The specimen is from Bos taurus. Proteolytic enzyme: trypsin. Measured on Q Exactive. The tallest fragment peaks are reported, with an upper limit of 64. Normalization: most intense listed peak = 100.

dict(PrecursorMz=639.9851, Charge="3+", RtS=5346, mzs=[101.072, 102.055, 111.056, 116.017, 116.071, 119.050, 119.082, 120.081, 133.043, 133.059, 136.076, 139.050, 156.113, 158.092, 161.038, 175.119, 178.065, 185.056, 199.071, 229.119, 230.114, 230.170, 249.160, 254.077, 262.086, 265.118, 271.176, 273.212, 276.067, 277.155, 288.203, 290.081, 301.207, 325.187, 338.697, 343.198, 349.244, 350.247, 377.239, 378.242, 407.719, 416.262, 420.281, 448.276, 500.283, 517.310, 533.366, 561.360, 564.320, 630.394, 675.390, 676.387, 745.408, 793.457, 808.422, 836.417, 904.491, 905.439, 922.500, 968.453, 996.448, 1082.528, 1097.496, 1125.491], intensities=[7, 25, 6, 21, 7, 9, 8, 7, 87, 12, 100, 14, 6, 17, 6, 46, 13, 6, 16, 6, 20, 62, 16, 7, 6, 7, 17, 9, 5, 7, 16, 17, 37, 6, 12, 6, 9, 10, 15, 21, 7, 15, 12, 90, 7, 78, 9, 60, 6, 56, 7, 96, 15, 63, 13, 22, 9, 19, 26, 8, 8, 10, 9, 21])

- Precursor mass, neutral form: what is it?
  1916.933 Da. Working: subtract the proton mass 1.00728 from the m/z, then multiply by 3.

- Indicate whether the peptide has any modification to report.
  Yes, it carries a TMT 6/10/11-plex tag on the N-terminus, carbamidomethylation on C5 and carbamidomethylation on C6.

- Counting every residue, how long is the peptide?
  13 amino acid residues.

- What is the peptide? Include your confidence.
  1. [+229.1629]-AFLDC[+57.0215]C[+57.0215]EYITQLR - secure, 99%

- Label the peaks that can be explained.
  Imm-Q (101.07); Imm-E (102.06); Imm-F (120.08); Imm-C(cam) (133.04); Imm-Y (136.08); y1-NH3 (158.09); y1 (175.12); internal LD (229.12); internal TQ (230.11); tag ion (230.17); internal YI-CO (249.16); internal C[+57.0215]E-CO (262.09); y2-NH3 (271.18); a1 (273.21); internal DC[+57.0215] (276.07); internal YI (277.16); y2 (288.20); internal C[+57.0215]E (290.08); b1 (301.21); internal ITQ-H2O (325.19); internal ITQ (343.20); y3 (416.26); a2 (420.28); b2 (448.28); y4-NH3 (500.28); y4 (517.31); a3 (533.37); b3 (561.36); y5 (630.39); b4 (676.39); y6 (793.46); a5 (808.42); b5 (836.42); y7-H2O (904.49); y7 (922.50); a6 (968.45); b6 (996.45); y8 (1082.53); a7 (1097.50); b7 (1125.49)